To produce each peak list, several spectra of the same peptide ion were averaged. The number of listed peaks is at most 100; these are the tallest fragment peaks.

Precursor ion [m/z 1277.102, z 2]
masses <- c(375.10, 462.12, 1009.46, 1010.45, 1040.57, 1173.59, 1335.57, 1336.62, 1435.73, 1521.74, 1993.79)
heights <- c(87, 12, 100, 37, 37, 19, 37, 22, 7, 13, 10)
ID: FNIVSPGADMSVYYPYTETDKR, 60%
Marked peaks:
b3 375.10
y8 1009.46
y8 M+1 1010.45
y18^2 1040.57
y10 1335.57
y10 M+1 1336.62
y12 1521.74

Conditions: The sample material stems from Zea mays. Fragmented by HCD. Expect fragment mass errors of up to 0.5 m/z.